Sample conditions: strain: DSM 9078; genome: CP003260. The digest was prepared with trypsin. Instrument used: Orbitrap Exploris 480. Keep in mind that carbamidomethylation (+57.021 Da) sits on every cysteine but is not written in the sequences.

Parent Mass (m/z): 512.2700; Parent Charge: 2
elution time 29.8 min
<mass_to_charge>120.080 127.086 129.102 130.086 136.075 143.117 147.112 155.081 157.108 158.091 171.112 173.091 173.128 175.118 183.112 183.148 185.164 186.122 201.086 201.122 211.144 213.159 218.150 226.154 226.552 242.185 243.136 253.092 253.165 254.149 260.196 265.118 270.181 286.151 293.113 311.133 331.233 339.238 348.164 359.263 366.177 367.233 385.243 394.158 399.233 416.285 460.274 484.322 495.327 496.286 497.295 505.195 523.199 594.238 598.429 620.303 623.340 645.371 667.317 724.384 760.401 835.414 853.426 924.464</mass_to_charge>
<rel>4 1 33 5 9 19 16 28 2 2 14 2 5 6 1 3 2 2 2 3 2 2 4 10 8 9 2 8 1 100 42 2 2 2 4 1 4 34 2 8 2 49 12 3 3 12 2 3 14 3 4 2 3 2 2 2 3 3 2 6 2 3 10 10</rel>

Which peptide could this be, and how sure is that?
VAETYEIAK
Conf.: 99%

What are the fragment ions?
129.102 [y1-H2O]; 130.086 [y1-NH3]; 136.075 [imm. Y]; 143.117 [a2]; 147.112 [y1]; 171.112 [b2]; 201.122 [y2-NH3]; 218.150 [y2]; 331.233 [y3]; 460.274 [y4]; 623.340 [y5]; 724.384 [y6]; 835.414 [y7-H2O]; 853.426 [y7]; 924.464 [y8]

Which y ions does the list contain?
y1, y2, y3, y4, y5, y6, y7 and y8.

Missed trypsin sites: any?
Count: 0.

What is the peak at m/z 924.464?
The ion y8 gives the peak at m/z 924.464; it corresponds to the last 8 residues (AETYEIAK), charge 1+.